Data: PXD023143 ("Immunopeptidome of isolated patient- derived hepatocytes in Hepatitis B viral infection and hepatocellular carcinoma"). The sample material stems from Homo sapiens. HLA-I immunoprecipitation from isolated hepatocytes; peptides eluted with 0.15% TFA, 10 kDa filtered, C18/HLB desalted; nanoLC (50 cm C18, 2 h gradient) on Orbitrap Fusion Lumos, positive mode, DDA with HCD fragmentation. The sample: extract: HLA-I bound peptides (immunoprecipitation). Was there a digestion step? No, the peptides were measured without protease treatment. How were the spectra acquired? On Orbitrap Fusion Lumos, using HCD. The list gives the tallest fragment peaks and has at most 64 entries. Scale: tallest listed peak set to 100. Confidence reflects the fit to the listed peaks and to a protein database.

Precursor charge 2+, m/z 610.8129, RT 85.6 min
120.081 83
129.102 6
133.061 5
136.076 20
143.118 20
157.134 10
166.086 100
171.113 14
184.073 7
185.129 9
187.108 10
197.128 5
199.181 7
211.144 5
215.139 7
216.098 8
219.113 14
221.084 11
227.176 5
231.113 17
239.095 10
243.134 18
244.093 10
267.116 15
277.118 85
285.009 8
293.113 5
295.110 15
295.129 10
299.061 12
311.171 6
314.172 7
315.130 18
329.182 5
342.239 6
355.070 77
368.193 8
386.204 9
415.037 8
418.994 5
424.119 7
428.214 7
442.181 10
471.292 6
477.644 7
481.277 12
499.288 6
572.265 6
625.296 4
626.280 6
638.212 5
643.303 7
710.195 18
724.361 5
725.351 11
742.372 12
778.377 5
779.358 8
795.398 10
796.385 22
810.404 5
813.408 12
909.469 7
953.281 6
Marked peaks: 166.086 is y1, 295.129 is y2, 171.113 is b2, 386.204 is b4, 499.288 is b5, 742.372 is b7, 813.408 is b8, 277.118 is y2-18, 368.193 is b4-18, 481.277 is b5-18, 724.361 is b7-18, 725.351 is b7-17, 795.398 is b8-18, 796.385 is b8-17, 909.469 is b9-17, 143.118 is a2, 471.292 is a5, 157.134 is int. AL-28, 185.129 is int. AL, 197.128 is int. TL-18, 215.139 is int. TL, 216.098 is int. NT, 243.134 is int. LE, 244.093 is int. NE, 311.171 is int. NTL-18, 314.172 is int. EAL, 315.130 is int. NEA, 329.182 is int. NTL, 428.214 is int. LNEA, 120.081 is F immonium
ID: AVNTLNEALEF (high)
Chemical formula: C54H85N13O19
Theoretical neutral mass: 1219.6085 Da
Mass error: +2.3 ppm
Intensity explained: 60%
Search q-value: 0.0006
Source protein: Carbamoyl-phosphate synthase [ammonia], mitochondrial (CPS1, P31327)
Residues: 1108-1118
Residues the ladder does not order: A1-V2, N3-T4, N6-E7